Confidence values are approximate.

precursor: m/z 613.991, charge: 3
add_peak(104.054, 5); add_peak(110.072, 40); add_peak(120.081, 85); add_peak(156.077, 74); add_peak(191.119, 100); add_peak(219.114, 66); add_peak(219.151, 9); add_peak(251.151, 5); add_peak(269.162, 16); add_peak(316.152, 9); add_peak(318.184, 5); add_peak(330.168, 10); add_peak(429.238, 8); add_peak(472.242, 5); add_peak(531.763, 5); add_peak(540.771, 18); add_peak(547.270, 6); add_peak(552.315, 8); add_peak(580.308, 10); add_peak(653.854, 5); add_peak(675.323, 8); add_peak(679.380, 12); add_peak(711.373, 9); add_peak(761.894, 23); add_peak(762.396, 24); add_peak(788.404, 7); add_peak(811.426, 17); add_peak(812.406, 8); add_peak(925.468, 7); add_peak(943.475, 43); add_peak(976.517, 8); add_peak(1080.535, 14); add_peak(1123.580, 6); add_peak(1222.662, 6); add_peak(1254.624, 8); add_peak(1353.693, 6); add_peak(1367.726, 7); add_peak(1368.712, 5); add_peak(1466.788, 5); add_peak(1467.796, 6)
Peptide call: AFVTDLIHPEAVFMLH (confident, 99%)
Matched intensity: 85% | Backbone bonds with an ion: 10 of 15 | Source protein: Thiosulfate reductase / polysulfide reductase chain A (SAMN02745219_00144, A0A1M6AHT1) | Residues: 632-647 | Observed mass: 1838.951 Da | Cleavage: one end was not made by the enzyme | Residues the ladder does not order: A1-F2, P9-E10, A11-V12, F13-M14
Marked peaks: {"imm M": 104.05, "imm H": 110.07, "imm F": 120.08, "y1": 156.08, "a2": 191.12, "b2": 219.11, "y2-18": 251.15, "y2": 269.16, "int VTD": 316.15, "b3": 318.18, "int TDL": 330.17, "int VTDL": 429.24, "y8(2+)": 472.24, "y9-18(2+)": 531.76, "y9(2+)": 540.77, "y4": 547.27, "y11(2+)": 653.85, "int PEAVFM": 675.32, "y12(2+)": 711.37, "y13(2+)": 761.89, "y13(2+) M+1": 762.40, "y14(2+)": 811.43, "y8-18": 925.47, "y8": 943.48, "y9": 1080.54, "b10": 1123.58}

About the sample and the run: The biological source of the sample is Desulfofundulus sp. TPOSR. Experimental condition: strain: TPOSR (DSM 110707); genome: GCF_011393055.1; material: cells; treatment: lactate (20 mM) as electron donor; time: mid-exponential phase. Enzyme: trypsin. Spectra were acquired by HCD fragmentation; the instrument was Orbitrap Exploris 480.